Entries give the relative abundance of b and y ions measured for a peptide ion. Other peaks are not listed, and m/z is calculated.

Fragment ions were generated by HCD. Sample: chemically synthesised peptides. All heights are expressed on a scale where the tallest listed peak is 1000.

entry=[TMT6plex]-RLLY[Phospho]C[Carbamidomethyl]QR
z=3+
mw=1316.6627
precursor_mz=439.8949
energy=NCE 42
[175.119,1000] = y1
[193.639,750] = b1++
[232.108,40] = y3++
[250.181,160] = b2++
[303.178,340] = y2
[306.723,750] = b3++
[386.271,170] = b1
[428.238,460] = b4++
[463.208,670] = y3
[499.355,40] = b2
[508.254,90] = b5++
[572.283,160] = b6++
[612.439,80] = b3
[706.238,450] = y4
[819.322,160] = y5
[855.469,50] = b4
[932.406,90] = y6

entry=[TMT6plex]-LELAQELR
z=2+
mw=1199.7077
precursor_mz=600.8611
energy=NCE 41
[175.119,930] = y1
[288.203,1000] = y2
[343.254,220] = b1
[417.246,50] = y3
[472.297,650] = b2
[545.304,30] = y4
[585.381,610] = b3
[616.341,100] = y5
[656.418,570] = b4
[729.425,230] = y6
[784.477,350] = b5
[858.468,200] = y7
[913.519,220] = b6

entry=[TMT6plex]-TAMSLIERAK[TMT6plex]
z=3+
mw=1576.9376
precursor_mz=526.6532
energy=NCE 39
[302.211,500] = y3++
[331.218,125] = b1
[376.276,438] = y1
[402.255,125] = b2
[423.274,62] = y5++
[447.313,625] = y2
[523.332,125] = y7++
[533.295,250] = b3
[566.323,188] = b8++
[588.852,1000] = y8++
[620.328,562] = b4
[624.371,312] = y9++
[733.412,562] = b5
[846.496,188] = b6
[975.538,62] = b7

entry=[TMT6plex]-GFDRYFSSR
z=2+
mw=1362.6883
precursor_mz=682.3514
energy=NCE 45
[175.119,1000] = y1
[262.151,170] = y2
[287.192,300] = b1
[349.183,80] = y3
[353.198,90] = b4++
[408.212,80] = y6++
[434.260,230] = b2
[496.251,130] = y4
[549.287,760] = b3
[551.780,50] = b7++
[595.296,60] = b8++
[659.315,350] = y5
[705.388,40] = b4
[815.416,60] = y6

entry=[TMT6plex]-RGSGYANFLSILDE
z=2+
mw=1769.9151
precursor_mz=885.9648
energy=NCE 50
[148.060,100] = y1
[263.087,130] = y2
[386.271,130] = b1
[443.293,20] = b2
[468.248,1000] = b7++
[530.325,20] = b3
[541.783,100] = b8++
[587.346,70] = b4
[750.410,140] = b5
[821.447,150] = b6
[935.490,410] = b7
[1082.558,40] = b8

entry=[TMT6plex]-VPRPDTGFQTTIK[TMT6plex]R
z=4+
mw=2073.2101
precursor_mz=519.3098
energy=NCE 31
[175.119,250] = y1
[291.700,375] = b3++
[329.239,250] = b1
[397.740,1000] = b5++
[550.309,125] = b8++
[582.667,125] = y13+++
[590.356,250] = y8++
[614.338,125] = b9++
[634.040,375] = b13+++
[640.880,875] = y9++
[698.393,125] = y10++
[746.920,500] = y11++

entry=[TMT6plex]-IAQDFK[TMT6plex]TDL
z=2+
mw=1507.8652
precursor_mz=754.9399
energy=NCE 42
[343.254,900] = b1
[414.291,530] = b2
[542.350,240] = b3
[548.298,20] = y7++
[581.355,100] = b6++
[631.879,30] = b7++
[657.377,1000] = b4
[689.393,210] = b8++
[705.434,200] = y4
[804.445,170] = b5
[852.503,320] = y5
[967.530,120] = y6
[1095.588,60] = y7
[1166.625,170] = y8

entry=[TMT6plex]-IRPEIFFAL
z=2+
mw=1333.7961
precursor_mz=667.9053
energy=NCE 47
[132.102,210] = y1
[203.139,120] = y2
[343.254,150] = b1
[363.229,1000] = b4++
[419.771,160] = b5++
[493.305,170] = b6++
[499.355,110] = b2
[566.839,40] = b7++
[596.408,30] = b3
[725.451,330] = b4
[838.535,100] = b5
[985.603,60] = b6
[992.556,10] = y8

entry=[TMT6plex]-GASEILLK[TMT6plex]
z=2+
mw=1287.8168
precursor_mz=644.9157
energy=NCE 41
[287.192,170] = b1
[358.229,180] = b2
[376.276,480] = y1
[445.261,170] = b3
[489.360,280] = y2
[574.303,1000] = b4
[602.444,270] = y3
[687.387,610] = b5
[715.528,110] = y4
[800.472,560] = b6
[844.570,40] = y5
[913.556,160] = b7
[931.603,110] = y6
[1002.640,30] = y7

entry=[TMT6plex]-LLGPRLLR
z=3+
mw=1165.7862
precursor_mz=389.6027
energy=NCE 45
[175.119,740] = y1
[288.203,170] = y2
[327.724,20] = y5++
[343.254,1000] = b1
[356.235,30] = y6++
[383.760,110] = b5++
[401.287,220] = y3
[412.777,40] = y7++
[456.338,290] = b2
[513.360,290] = b3
[711.462,10] = y6

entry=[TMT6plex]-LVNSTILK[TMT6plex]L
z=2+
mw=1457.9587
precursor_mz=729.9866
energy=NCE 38
[343.254,1000] = b1
[442.323,500] = b2
[489.360,433] = y2
[556.366,233] = b3
[602.444,433] = y3
[643.398,167] = b4
[664.439,467] = b8++
[715.528,167] = y4
[744.445,333] = b5
[816.576,133] = y5
[857.529,333] = b6
[903.608,167] = y6
[970.613,233] = b7
[1017.651,300] = y7
[1116.719,267] = y8

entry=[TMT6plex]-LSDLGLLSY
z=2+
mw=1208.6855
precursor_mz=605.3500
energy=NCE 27
[182.081,302] = y1
[269.113,756] = y2
[343.254,12] = b1
[382.197,70] = y3
[545.313,93] = b3
[658.397,70] = b4
[715.419,558] = b5
[828.503,1000] = b6
[941.587,337] = b7
[1028.619,23] = b8

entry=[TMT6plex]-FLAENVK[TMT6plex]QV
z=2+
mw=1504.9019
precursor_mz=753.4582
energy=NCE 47
[377.239,1000] = b1
[490.323,430] = b2
[561.360,260] = b3
[603.403,150] = y3
[630.889,10] = b7++
[690.402,270] = b4
[702.471,30] = y4
[804.445,260] = b5
[816.514,30] = y5
[903.514,50] = b6
[945.557,20] = y6
[1016.594,20] = y7